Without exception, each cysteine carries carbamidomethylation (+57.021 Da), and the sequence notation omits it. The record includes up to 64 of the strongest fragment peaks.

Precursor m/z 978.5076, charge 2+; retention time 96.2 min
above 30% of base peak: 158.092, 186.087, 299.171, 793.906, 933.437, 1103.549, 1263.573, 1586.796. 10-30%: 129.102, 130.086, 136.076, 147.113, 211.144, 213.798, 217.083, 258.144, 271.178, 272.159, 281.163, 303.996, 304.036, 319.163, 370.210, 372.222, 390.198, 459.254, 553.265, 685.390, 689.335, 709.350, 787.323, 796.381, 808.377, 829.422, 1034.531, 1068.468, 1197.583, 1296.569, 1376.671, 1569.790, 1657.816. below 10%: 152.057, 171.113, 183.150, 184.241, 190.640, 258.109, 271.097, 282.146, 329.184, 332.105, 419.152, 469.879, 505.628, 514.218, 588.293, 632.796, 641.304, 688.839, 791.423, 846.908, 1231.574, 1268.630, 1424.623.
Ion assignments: y1 (147.113); y3 (319.163); y4 (390.198); y5 (553.265); y7 (709.350); y8 (796.381); y9 (933.437); y11 (1103.549); y12 (1263.573); y13 (1376.671); y13^2 (688.839); y15 (1586.796); y15^2 (793.906); y16 (1657.816); y16^2 (829.422); b2 (186.087); b3 (299.171); b4 (370.210); y1-18 (129.102); y1-17 (130.086); y15-17 (1569.790); b3-18 (281.163); b3-17 (282.146); a2 (158.092); a3 (271.178); int GI (171.113); int PL-28 (183.150); int PL (211.144); imm. Y (136.076)
Leading candidate: NAIAPLLCGIHSGVYAGDK (very strong, 99%)
Modifications: only the fixed ones; Elemental formula: C86H138N24O26S; Calculated mass: 1954.9935 Da; Precursor error: +3.7 ppm; Intensity explained: 65%; Cleavages seen: 13 of 18; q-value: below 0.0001; Protein: Aminoacyl-histidine dipeptidase (pepD, A0AAI8QH35); Position in protein: 283-301; Taxon: Helicobacter cinaedi; Order taken from the database: N1-A2, P5-L6, G9-I10, G13-V14, G17-D18

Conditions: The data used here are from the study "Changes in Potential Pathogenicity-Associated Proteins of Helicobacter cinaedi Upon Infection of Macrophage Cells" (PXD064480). Sample source (organism): Helicobacter cinaedi CCUG 18818 = ATCC BAA-847. Sample details: strain: ATCC BAA-847. The protease here was trypsin. Instrument used: Q Exactive HF.